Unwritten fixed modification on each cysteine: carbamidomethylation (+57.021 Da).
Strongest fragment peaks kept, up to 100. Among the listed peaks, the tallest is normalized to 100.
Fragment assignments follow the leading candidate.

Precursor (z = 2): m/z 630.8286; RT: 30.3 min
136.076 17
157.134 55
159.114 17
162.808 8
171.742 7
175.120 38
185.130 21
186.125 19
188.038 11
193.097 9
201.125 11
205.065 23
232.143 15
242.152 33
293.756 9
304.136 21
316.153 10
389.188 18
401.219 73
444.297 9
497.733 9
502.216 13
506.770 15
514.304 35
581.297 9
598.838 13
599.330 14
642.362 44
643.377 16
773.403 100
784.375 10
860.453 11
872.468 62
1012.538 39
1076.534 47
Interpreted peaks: 175.120 (y1 +R) | 401.219 (y3 +PE) | 514.304 (y4 +L) | 642.362 (y5 +Q) | 773.403 (y6 +M) | 872.468 (y7 +V) | 1076.534 (y9 +GM[Oxidation]) | 185.130 (b2 +AL) | 242.152 (b3 +G) | 389.188 (b4 +M[Oxidation]) | 1012.538 (y9-CH4SO) | 157.134 (a2) | 205.065 (GM[Oxidation] internal) | 304.136 (GM[Oxidation]V internal)
Peptide call: ALGM[Oxidation]VMQLPER
Certainty: 99%
Other possibilities: none
Modified residues: oxidation on M4; Molecular formula: C53H93N15O16S2; Calculated monoisotopic mass: 1259.6366 Da; Intensity explained: 71%; Cleavages seen: 8 of 10; Observed mass: 1259.643 Da; Residues whose order the peaks leave open: A1-L2, P9-E10

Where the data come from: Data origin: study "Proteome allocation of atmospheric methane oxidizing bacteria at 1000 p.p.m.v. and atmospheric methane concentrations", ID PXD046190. Species listed for the study: Methylocystis rosea SV97 and Methylocapsa palsarum. The study asks how atmospheric methane-oxidizing bacteria adjust their proteome to grow on air. Filter cultures of three strains (Methylocapsa gorgona MG08, Methylocystis rosea SV97, Methylocapsa palsarum NE2) were grown on air (~1.9 p.p.m.v. CH4) for seven months or on ~1000 p.p.m.v. CH4 in air for two weeks. Their proteomes were compared by label-free LC-MS/MS. Experimental condition: strain: MG08; material: cells from filter culture. For digestion, trypsin was used. Acquisition details: instrument Orbitrap Exploris 480, fragmentation HCD.